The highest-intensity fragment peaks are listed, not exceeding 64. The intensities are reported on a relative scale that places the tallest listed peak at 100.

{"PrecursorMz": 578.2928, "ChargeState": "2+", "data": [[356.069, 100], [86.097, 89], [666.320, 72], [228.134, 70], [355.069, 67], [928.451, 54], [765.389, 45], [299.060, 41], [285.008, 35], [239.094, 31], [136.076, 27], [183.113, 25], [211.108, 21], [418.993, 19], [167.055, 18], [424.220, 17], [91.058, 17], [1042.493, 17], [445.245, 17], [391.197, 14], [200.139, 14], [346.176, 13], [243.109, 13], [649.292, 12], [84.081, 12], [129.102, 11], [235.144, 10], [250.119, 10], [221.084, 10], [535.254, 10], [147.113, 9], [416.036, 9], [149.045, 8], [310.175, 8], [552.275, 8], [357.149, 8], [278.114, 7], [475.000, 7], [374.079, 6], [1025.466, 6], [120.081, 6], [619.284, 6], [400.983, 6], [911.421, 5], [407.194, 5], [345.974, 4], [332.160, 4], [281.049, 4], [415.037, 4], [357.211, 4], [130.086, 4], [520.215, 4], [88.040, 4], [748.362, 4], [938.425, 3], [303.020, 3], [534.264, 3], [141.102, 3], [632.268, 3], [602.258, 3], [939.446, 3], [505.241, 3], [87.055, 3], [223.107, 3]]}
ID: LNYVNQNYK
Estimated confidence: near certain
Lower-ranked matches: -
Elemental formula: C52H78N14O16; Monoisotopic mass: 1154.5720 Da; Precursor error: -0.8 ppm; Explained intensity: 54%; Backbone bonds with an ion: 8 of 8; Protein: Porin (SAMN05444388_101124, A0A1M5FVJ1); Protein positions: 442-450; Order not fixed by the main ion series: none
Labelled peaks: 84.081: immonium K-17 | 86.097: immonium L/I | 87.055: immonium N | 129.102: y1-18 | 130.086: y1-17 | 136.076: immonium Y | 147.113: y1 | 200.139: a2 | 211.108: b2-17 | 228.134: b2 | 243.109: internal NQ | 250.119: internal NY-28 | 278.114: internal NY | 310.175: y2 | 357.149: internal NQN | 391.197: b3 | 407.194: y3-17 | 424.220: y3 | 505.241: internal YVNQ | 520.215: internal NQNY | 534.264: y4-18 | 535.254: y4-17 | 552.275: y4 | 649.292: y5-17 | 666.320: y5 | 748.362: y6-17 | 765.389: y6 | 911.421: y7-17 | 928.451: y7 | 1025.466: y8-17 | 1042.493: y8

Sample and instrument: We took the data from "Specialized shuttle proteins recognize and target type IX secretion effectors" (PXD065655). The sample derives from Flavobacterium johnsoniae. Experimental condition: strain: CJ1827 (streptomycin-resistant derivative of ATCC 17061); material: cell lysate; medium: Casitone Yeast Extract (CYE); extract: anti-GFP co-immunoprecipitation after DSSO cross-linking. Cleaved with trypsin. Measured on Q Exactive Plus. Multiply charged fragments may be listed at their singly charged m/z, since the data were charge-deconvoluted.